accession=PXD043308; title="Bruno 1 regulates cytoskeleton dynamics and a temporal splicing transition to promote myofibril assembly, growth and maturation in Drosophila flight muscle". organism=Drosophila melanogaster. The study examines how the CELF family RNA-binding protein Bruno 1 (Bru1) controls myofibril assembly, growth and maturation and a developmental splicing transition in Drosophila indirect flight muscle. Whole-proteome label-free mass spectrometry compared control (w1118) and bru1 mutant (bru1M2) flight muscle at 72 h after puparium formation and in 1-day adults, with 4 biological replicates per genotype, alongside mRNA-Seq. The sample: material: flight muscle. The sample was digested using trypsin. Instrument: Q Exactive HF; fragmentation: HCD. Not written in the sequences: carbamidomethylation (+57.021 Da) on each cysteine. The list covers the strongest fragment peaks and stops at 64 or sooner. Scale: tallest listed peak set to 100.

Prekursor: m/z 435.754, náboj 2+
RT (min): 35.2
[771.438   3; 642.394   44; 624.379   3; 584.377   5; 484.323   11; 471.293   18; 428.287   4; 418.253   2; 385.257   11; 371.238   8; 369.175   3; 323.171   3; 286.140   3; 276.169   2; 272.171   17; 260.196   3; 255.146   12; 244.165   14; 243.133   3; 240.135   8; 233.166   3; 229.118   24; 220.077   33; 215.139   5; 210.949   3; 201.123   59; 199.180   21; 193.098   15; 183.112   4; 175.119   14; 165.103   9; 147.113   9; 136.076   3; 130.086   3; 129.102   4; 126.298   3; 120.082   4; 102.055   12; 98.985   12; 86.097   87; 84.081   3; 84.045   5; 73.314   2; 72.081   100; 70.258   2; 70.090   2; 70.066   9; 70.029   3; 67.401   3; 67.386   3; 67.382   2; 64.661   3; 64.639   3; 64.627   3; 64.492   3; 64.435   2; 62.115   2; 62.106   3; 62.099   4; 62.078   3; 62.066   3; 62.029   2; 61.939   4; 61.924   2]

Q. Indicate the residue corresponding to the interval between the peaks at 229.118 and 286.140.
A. The gap is 57.022, which matches glycine (G), residue mass 57.021.

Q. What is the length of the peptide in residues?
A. 8 amino acid residues.

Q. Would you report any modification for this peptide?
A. No modification to report.

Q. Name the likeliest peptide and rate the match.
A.
- VEGTVIPR (confidence 99%)

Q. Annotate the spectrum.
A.
70.066	imm. P
72.081	imm. V
84.045	imm. E-H2O
86.097	imm. L/I
102.055	imm. E
175.119	y1
201.123	a2
229.118	b2
255.146	y2-NH3
272.171	y2
286.140	b3
369.175	b4-H2O
385.257	y3
484.323	y4
624.379	y6-H2O
642.394	y6
771.438	y7

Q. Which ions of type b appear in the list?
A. b2 and b3.

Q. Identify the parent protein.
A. Aspartyl-tRNA synthetase, mitochondrial, isoform D (AspRS-m, M9PDL2), residues 529 to 536.